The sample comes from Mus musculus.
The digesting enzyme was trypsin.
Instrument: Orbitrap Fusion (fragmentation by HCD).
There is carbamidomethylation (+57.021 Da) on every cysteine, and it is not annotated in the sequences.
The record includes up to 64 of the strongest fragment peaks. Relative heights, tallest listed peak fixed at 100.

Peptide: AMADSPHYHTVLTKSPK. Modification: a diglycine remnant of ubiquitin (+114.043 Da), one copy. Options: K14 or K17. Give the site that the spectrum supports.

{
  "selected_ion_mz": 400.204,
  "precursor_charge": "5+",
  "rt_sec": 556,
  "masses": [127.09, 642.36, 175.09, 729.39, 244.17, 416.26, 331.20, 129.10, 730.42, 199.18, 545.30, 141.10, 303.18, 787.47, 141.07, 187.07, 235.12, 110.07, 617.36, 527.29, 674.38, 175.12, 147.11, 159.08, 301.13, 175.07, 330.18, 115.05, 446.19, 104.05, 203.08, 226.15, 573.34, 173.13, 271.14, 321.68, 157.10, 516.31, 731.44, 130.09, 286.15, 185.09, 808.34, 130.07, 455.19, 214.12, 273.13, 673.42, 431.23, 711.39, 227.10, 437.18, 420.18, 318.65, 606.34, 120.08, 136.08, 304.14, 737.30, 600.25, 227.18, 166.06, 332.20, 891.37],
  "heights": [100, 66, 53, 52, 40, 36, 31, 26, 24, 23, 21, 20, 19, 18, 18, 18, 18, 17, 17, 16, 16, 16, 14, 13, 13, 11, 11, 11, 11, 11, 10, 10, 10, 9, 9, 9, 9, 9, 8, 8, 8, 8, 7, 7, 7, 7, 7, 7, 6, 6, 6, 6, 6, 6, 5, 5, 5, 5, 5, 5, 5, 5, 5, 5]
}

The site is K14: AMADSPHYHTVLTK(+114.04)SPK. Take y1 at 147.11, y2 at 244.17 and y3 at 331.20: this evidence fits K14 and not K17.

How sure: 99%
Peak identities: 104.05 M immonium, 110.07 H immonium, 129.10 y1-H2O, 130.09 y1-NH3, 136.08 Y immonium, 147.11 y1, 157.10 y3-H2O^2, 175.09 a2, 203.08 b2, 226.15 y2-H2O, 244.17 y2, 331.20 y3, 431.23 int(TK(+114.04)S), 437.18 b8^2, 573.34 y4, 674.38 y5, 787.47 y6